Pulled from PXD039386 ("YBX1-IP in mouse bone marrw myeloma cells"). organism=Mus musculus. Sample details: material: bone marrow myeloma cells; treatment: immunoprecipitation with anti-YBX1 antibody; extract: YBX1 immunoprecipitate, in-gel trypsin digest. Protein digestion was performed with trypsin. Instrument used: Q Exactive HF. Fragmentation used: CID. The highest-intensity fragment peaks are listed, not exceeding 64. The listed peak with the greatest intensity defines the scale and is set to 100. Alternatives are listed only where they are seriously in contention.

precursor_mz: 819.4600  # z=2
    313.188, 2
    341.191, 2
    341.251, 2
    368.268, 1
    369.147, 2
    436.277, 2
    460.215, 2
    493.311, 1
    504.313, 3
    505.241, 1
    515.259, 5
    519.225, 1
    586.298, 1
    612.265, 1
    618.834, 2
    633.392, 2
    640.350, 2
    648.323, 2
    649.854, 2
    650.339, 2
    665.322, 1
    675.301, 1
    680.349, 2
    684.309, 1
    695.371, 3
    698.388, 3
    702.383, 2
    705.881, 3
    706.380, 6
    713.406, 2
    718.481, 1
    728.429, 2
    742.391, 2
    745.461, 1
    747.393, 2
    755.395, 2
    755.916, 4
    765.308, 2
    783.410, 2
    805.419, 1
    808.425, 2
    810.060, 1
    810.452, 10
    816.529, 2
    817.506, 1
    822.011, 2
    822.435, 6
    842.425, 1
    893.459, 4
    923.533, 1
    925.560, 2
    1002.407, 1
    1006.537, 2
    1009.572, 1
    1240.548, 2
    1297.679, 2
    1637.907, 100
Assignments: 341.191 y2 +H[Carbamidomethyl]K, 515.259 y4 +SS, 586.298 y5 +A, 822.435 y7 +HV, 893.459 y8 +A, 1006.537 y9 +L, 1297.679 y11 +QY, 705.881 y12^2 +I, 341.251 b3 +KVI, 745.461 b6 +QYL, 728.429 b6-NH3, 640.350 b12-H2O^2, 810.452 prec-H2O^2, 1637.907 prec
Possible peptides:
  KVIQYLAHVASSH[Carbamidomethyl]K - likely, 70%
  none of these - unlikely, 30%